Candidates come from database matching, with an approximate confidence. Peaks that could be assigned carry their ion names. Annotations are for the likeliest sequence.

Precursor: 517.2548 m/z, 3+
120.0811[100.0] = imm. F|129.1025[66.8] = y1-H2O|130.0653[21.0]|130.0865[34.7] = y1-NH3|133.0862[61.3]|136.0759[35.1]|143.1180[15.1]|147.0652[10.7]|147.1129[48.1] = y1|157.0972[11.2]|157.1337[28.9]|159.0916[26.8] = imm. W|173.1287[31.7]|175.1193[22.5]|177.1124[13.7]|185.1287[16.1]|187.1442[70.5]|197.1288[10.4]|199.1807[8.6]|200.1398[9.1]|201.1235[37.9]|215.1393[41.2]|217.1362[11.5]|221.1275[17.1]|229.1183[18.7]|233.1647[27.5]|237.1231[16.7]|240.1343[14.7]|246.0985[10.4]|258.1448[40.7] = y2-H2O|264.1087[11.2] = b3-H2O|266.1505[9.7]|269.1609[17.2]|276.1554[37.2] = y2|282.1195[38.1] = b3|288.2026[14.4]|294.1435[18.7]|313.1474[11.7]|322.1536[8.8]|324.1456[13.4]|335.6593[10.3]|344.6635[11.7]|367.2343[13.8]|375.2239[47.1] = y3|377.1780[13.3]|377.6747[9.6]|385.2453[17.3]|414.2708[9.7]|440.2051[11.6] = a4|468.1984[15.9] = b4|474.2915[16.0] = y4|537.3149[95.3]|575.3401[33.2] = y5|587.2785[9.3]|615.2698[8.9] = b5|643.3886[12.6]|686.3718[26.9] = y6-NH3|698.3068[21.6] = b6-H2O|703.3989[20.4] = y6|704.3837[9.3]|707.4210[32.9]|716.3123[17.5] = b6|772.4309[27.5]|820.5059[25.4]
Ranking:
- GSHWFTMQTVVEK (99%)
Theoretical neutral mass: 1548.7395 Da
Precursor error: +2.0 ppm
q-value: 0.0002
Termini: one end was not made by the enzyme

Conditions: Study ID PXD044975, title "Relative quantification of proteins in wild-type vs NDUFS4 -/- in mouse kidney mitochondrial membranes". The sample comes from Mus musculus. The sample: material: kidney mitochondrial membranes; genotype: wild type; health: healthy; time: age 4-5 weeks. Proteolysis: trypsin. Measured on Q Exactive HF (HCD).